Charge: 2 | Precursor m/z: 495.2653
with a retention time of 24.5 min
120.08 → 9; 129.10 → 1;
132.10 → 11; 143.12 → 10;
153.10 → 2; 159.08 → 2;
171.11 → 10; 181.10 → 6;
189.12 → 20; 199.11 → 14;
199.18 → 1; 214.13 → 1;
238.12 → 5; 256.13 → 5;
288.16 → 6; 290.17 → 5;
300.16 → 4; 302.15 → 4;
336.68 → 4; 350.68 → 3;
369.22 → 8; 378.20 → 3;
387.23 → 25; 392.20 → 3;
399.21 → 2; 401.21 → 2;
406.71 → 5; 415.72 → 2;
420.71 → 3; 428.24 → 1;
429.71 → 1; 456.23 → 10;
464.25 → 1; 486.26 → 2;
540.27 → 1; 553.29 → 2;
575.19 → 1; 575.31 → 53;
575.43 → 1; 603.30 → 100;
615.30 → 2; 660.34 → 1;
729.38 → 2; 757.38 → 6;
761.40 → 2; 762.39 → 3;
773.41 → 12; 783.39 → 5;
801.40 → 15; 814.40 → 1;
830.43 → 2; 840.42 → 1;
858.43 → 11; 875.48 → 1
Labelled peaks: {"y1": 132.10, "y2": 189.12, "y3": 290.17, "y4": 387.23, "b2": 214.13, "b5": 399.21, "b6": 456.23, "b7": 603.30, "b7^2": 302.15, "b8^2": 350.68, "b9": 801.40, "b9^2": 401.21, "b10": 858.43, "b10^2": 429.71, "y2-18": 171.11, "y4-18": 369.22, "b9-18": 783.39, "b9-18^2": 392.20, "b10-18": 840.42, "b10-18^2": 420.71, "a6": 428.24, "a7": 575.31, "a9": 773.41, "a10": 830.43, "precursor-18^2": 486.26, "int. TG": 159.08, "int. PT-18": 181.10, "int. PT": 199.11, "int. PTG-18": 238.12, "int. PTG": 256.13, "Imm-F": 120.08}
Call: GRGGAGFPTGL (99%)
Mods: none; Chemical formula: C43H68N14O13; Theoretical neutral mass: 988.5090 Da; Matched intensity: 84%; Bond coverage: 7 of 10; Neutral mass: 988.516 Da; Cleavage: one end was not made by the enzyme

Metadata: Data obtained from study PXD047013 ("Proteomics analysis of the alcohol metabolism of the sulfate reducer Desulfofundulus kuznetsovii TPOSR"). The sample comes from Desulfofundulus sp. TPOSR. Sample details: strain: TPOSR (DSM 110707); genome: GCF_011393055.1; material: cells; treatment: methanol (20 mM) as electron donor; time: mid-exponential phase. The enzyme used for digestion was trypsin. Measured on Orbitrap Exploris 480 (HCD).